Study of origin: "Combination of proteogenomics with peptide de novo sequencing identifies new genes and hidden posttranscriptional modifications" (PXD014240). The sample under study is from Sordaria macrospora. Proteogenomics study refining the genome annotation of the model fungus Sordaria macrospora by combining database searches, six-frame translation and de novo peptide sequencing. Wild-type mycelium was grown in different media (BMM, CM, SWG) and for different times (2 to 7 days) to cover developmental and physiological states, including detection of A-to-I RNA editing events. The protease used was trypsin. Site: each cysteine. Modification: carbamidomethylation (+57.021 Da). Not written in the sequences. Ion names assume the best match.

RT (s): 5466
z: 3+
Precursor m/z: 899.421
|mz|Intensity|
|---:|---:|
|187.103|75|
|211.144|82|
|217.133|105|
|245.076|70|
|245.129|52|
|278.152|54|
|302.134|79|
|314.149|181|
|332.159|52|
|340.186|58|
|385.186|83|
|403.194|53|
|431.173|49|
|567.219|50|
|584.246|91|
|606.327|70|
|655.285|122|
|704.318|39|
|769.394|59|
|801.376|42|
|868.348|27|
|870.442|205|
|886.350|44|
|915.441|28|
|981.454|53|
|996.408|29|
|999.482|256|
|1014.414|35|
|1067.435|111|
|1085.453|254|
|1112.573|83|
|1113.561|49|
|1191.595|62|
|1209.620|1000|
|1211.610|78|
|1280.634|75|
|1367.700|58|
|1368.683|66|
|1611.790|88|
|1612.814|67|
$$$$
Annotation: 211.144 = internal PL, 217.133 = internal PF-CO, 245.076 = internal DE, 245.129 = internal PF, 278.152 = y2, 302.134 = b3, 314.149 = internal PFS-H2O, 332.159 = internal PFS, 340.186 = internal PLE, 403.194 = internal APFS, 431.173 = b4, 584.246 = internal PDGWQ, 606.327 = y5, 655.285 = internal PDGWQA, 769.394 = y6, 868.348 = b8-H2O, 870.442 = y7, 886.350 = b8, 981.454 = y8-H2O, 996.408 = b9-H2O, 999.482 = y8, 1014.414 = b9, 1067.435 = b10-H2O, 1085.453 = b10, 1112.573 = y9, 1191.595 = y10-H2O, 1209.620 = y10, 1280.634 = y11, 1367.700 = y12, 1611.790 = y14
Rank 1: SVDEPDGWQAPFSAPLETYNTIMK
Reliability: 99%
Modifications: none | Molecular formula: C121H178N28O40S | Monoisotopic mass: 2695.2476 Da | Share of listed intensity explained: 86% | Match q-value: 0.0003 | Taxon: Sordaria macrospora | Neutral mass: 2695.241 Da | Peptide ends: one end was not made by the enzyme | Residues the ladder does not order: S1-D3, P5-W8, P11-F12, N20-I22, M23-K24